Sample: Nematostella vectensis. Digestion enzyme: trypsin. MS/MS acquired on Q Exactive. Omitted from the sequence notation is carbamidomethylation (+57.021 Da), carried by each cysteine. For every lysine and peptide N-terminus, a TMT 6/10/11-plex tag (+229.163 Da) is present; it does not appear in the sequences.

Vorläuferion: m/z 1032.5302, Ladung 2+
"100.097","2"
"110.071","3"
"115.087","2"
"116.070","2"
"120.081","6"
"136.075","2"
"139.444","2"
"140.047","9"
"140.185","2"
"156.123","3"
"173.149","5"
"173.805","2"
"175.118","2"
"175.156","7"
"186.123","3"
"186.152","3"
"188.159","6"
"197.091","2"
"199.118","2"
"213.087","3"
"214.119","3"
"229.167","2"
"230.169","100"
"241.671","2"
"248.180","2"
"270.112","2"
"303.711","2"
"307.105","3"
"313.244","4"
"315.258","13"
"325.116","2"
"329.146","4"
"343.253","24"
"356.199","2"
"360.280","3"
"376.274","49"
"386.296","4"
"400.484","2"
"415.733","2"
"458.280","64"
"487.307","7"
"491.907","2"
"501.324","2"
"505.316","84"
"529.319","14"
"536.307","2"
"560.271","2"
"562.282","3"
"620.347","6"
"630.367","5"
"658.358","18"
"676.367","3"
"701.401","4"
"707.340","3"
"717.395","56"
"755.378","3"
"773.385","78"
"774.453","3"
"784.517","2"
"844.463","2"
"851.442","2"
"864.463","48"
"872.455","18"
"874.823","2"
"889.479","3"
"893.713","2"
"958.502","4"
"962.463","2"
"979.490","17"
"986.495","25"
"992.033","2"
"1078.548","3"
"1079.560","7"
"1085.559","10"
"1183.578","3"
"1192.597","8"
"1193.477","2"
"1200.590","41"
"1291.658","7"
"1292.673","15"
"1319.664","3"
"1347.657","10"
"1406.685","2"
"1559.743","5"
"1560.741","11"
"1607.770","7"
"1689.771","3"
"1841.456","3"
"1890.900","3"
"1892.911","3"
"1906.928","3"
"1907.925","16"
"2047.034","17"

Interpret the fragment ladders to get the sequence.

A precursor at m/z 1032.5302 with charge 2+ means a neutral mass of 2063.046 Da.

y ions in order from the C-terminus, measured from water plus a proton (19.018):
y1 376.274: +357.256 = K(+229.16)
y2 505.316: +129.042 = E
y3 620.347: +115.031 = D
y4 717.395: +97.048 = P
y5 864.463: +147.068 = F
y6 979.490: +115.027 = D
y7 1078.548: +99.058 = V
y8 1192.597: +114.049 = N
y9 1291.658: +99.061 = V
y10 1406.685: +115.027 = D
Delta (MH+ - last y): 657.37 = an unassigned stretch

b ions, from the N-terminus, starting at a proton (1.007):
b1 343.253: +342.246 = L/I with the terminal +229.16
b2 458.280: +115.027 = D
b3 529.319: +71.039 = A
b4 658.358: +129.039 = E
b5 773.385: +115.027 = D
b6 872.455: +99.070 = V
b7 986.495: +114.040 = N
b8 1085.559: +99.064 = V
b9 1200.590: +115.031 = D
b10 1347.657: +147.067 = F
b12 1559.743: +212.086 = perhaps D + P (order unknown)
The gap from the last b ion to the whole peptide (MH+, less water) is 486.30, which corresponds to perhaps E + K(+229.16) (order unknown)

The peptide LDAEDVNVDFPDEK is the match, with a theoretical mass of 2063.046 Da. The masses do not tell L from I, so that choice is not read from the ladders.

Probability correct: 0.99
Ion assignments:
  376.27 y1 +K
  505.32 y2 +E
  620.35 y3 +D
  717.40 y4 +P
  864.46 y5 +F
  979.49 y6 +D
  1078.55 y7 +V
  1192.60 y8 +N
  1291.66 y9 +V
  1406.69 y10 +D
  343.25 b1 +L
  458.28 b2 +D
  529.32 b3 +A
  658.36 b4 +E
  773.39 b5 +D
  872.46 b6 +V
  986.50 b7 +N
  1085.56 b8 +V
  1200.59 b9 +D
  1347.66 b10 +F
  1559.74 b12 +PD
  487.31 y2-H2O
  962.46 y6-NH3
  755.38 b5-H2O
  315.26 a1
  501.32 a3
  630.37 a4
  844.46 a6
  958.50 a7
  1319.66 a10
  186.12 internal VN-CO
  213.09 internal PD
  214.12 internal VN
  329.15 internal DVN
  120.08 Imm-F
  230.17 whole tag